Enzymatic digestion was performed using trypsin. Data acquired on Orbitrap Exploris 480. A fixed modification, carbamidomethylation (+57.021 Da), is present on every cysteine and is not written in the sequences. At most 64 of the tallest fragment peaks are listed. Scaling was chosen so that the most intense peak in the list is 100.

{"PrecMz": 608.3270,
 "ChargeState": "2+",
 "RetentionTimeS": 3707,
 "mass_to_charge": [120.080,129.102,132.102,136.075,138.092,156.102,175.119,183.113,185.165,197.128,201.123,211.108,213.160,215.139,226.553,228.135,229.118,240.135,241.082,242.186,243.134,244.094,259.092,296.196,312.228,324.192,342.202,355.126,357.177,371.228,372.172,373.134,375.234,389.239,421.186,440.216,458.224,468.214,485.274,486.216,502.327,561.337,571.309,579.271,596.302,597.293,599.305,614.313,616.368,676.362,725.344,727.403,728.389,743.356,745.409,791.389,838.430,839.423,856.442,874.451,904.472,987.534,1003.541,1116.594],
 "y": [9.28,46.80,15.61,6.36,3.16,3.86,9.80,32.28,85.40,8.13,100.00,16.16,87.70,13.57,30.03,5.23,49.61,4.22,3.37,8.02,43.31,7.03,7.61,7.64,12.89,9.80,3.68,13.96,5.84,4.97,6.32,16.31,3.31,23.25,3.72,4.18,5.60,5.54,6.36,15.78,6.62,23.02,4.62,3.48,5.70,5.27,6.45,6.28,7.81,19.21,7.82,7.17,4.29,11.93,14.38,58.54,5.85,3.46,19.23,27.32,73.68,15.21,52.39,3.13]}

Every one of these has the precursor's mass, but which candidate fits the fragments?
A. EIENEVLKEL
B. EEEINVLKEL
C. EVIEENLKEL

Best fit: C
The counts of b and y ions that match are 6 for A, 4 for B and 9 for C.

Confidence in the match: confident
Annotated peaks:
y1 132.102
a2 201.123
b2-H2O 211.108
b2 229.118
y2-H2O 243.134
b3-H2O 324.192
b3 342.202
EEN-H2O internal 355.126
ENL internal 357.177
y3-H2O 371.228
EEN internal 373.134
y3 389.239
ENLK internal 485.274
IEEN internal 486.216
y4 502.327
y5 616.368
y6-H2O 727.403
y6-NH3 728.389
y6 745.409
y7-H2O 856.442
y7 874.451
y8 987.534